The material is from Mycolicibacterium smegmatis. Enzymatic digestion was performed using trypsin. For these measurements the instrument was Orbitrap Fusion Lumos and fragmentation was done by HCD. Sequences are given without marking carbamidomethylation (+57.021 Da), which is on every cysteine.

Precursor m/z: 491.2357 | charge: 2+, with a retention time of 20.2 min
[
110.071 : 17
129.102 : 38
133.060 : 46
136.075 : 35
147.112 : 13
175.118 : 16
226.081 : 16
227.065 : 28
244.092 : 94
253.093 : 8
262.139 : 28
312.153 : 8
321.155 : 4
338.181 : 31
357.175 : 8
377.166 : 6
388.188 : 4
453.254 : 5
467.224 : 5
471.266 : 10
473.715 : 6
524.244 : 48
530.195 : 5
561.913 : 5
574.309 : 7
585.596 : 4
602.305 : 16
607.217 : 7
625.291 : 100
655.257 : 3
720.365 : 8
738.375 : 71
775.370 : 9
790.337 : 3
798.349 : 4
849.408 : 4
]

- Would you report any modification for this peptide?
  No, there is none to report.

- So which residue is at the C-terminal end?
  Arginine [R].

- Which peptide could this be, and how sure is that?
  DQLTGEYR
Probability correct: 99%

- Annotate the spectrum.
  136.08 (imm Y); 175.12 (y1); 226.08 (b2-H2O); 227.07 (b2-NH3); 244.09 (b2); 321.16 (y2-NH3); 338.18 (y2); 357.18 (b3); 467.22 (y3); 524.24 (y4); 625.29 (y5); 720.37 (y6-H2O); 738.38 (y6); 849.41 (y7-NH3)

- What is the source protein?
  Amino acid carrier protein (MSMEG_1052, A0QRB1), residues 119 to 126.